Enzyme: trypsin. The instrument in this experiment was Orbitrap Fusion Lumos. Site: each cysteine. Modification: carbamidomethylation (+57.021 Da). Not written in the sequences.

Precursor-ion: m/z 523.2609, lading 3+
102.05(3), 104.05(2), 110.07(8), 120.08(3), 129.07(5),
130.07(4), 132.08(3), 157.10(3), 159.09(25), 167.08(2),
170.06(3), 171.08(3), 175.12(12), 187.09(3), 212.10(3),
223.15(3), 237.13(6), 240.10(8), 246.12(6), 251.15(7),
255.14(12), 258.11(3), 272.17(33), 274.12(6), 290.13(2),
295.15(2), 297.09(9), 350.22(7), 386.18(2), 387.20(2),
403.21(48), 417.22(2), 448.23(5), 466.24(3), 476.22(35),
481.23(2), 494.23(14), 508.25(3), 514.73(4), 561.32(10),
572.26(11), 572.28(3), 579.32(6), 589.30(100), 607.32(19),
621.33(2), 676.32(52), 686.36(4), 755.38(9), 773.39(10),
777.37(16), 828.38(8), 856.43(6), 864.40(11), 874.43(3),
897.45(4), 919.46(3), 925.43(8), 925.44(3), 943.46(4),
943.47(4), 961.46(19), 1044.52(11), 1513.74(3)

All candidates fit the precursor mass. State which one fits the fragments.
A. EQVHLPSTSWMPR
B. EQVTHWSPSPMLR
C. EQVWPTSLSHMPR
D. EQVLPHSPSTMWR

Option A.

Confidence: 0.99
Identified fragments: 676.32 [y5], 403.21 [y3], 476.22 [b4-H2O], 272.17 [y2], 159.09 [immonium W], 607.32 [b5], 961.46 [y8], 777.37 [y6], 494.23 [b4], 255.14 [y2-NH3], 175.12 [y1], 864.40 [y7], 572.26 [y4-NH3], 773.39 [b7-H2O], 110.07 [immonium H], 240.10 [b2-H2O], 350.22 [int. VHL], 251.15 [int. HL], 579.32 [a5], 274.12 [int. SW], 246.12 [int. SW-CO], 237.13 [int. VH], 686.36 [b6-H2O], 102.05 [a1], 258.11 [b2], 223.15 [int. HL-CO], 466.24 [a4], 481.23 [y8(2+)], 295.15 [y4(2+)], 387.20 [b7-H2O(2+)], 386.18 [y3-NH3], 104.05 [immonium M]